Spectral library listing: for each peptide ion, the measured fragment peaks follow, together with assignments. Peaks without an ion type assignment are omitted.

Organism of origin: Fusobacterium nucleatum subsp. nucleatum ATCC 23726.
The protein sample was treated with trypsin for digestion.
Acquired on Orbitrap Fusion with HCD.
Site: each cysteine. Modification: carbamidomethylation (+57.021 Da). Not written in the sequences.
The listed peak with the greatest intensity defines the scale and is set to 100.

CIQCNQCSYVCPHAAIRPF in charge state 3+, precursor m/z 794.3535
<peaks>
[235.119,6] <int(PH)>
[243.109,6] <int(NQ)>
[246.127,100] <a2>
[251.103,4] <int(SY)>
[263.139,7] <y2>
[274.122,24] <b2>
[275.081,6] <int(CN)>
[289.097,6] <int(QC)>
[393.123,5] <int(CSY-H2O)>
[402.181,13] <b3>
[403.140,13] <int(QCN)>
[406.233,16] <y7++>
[411.134,6] <int(CSY)>
[412.268,4] <int(AAIR)>
[419.241,10] <y3>
[454.759,8] <y8++>
[532.325,7] <y4>
[534.775,7] <y9++>
[584.309,4] <y10++>
[603.363,21] <y5>
[646.380,5] <int(PHAAIR)>
[674.400,29] <y6>
[709.357,4] <y12++>
[789.374,5] <y13++>
[811.460,13] <y7>
[844.893,5] <y14-NH3++>
[908.512,74] <y8>
[1045.461,4] <y17-H2O++>
[1068.542,46] <y9>
[1167.610,21] <y10>
[1330.673,10] <y11>
[1417.707,13] <y12>
[1577.735,8] <y13>
</peaks>
Probability correct: 0.99

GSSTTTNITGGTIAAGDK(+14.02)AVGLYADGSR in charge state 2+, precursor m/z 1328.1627
<peaks>
[175.119,16] <y1>
[216.098,7] <int(TN)>
[249.160,6] <int(LY-CO)>
[277.155,7] <int(LY)>
[315.131,6] <b4-H2O>
[319.173,100] <y3>
[334.177,14] <int(GLY)>
[416.180,9] <b5-H2O>
[434.199,7] <y4>
[505.238,16] <y5>
[631.271,6] <b7-H2O>
[649.281,6] <b7>
[668.302,17] <y6>
[744.355,7] <b8-H2O>
[762.365,7] <b8>
[838.409,41] <y8>
[900.470,7] <b20-H2O++>
[909.460,6] <b20++>
[937.477,19] <y9>
[947.489,15] <y20++>
[1004.031,6] <y21++>
[1008.515,23] <y10>
[1061.054,6] <y22++>
[1111.576,6] <b24++>
[1150.624,55] <y11>
[1265.653,6] <y12>
[1319.165,9] <p-H2O++>
[1319.663,18] <p-NH3++>
[1322.675,27] <y13>
[1393.712,23] <y14>
[1464.751,29] <y15>
[1577.832,13] <y16>
[1678.886,6] <y17>
[1735.896,8] <y18>
[1792.924,19] <y19>
[1893.974,29] <y20>
</peaks>
Probability correct: 0.90

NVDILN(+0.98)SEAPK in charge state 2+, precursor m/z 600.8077
<peaks>
[129.102,9] <y1-H2O>
[130.086,6] <y1-NH3>
[147.113,9] <y1>
[186.124,100] <a2>
[197.092,7] <b2-NH3>
[214.119,29] <b2>
[226.155,10] <y2-H2O>
[244.166,48] <y2>
[270.109,6] <int(SEA-H2O)>
[288.119,4] <int(SEA)>
[312.119,6] <b3-NH3>
[315.203,20] <y3>
[329.146,23] <b3>
[342.203,6] <int(DIL)>
[403.147,7] <int(N(+0.98)SEA)>
[444.246,4] <y4>
[457.230,5] <int(DILN(+0.98))>
[531.278,16] <y5>
[646.305,16] <y6>
[759.389,21] <y7>
[872.473,9] <y8>
[987.500,27] <y9>
</peaks>
Probability correct: 0.99

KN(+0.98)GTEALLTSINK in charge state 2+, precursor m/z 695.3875
<peaks>
[129.102,100] <y1-H2O>
[130.086,30] <y1-NH3>
[147.113,49] <y1>
[226.119,39] <b2-H2O>
[243.146,11] <y2-H2O>
[244.130,35] <b2>
[256.093,18] <int(N(+0.98)GT-H2O)>
[261.157,60] <y2>
[270.109,10] <int(GTE-H2O)>
[274.104,16] <int(N(+0.98)GT)>
[288.120,9] <int(GTE)>
[374.241,9] <y3>
[461.274,19] <y4>
[562.322,21] <y5>
[602.281,12] <b6>
[675.406,14] <y6>
[687.373,9] <a7>
[715.365,28] <b7>
[788.491,10] <y7>
[828.445,19] <b8>
[859.532,9] <y8>
[998.520,8] <b10-H2O>
[1016.532,10] <b10>
[1146.639,14] <y11>
[1261.668,16] <y12>
</peaks>
Probability correct: 0.98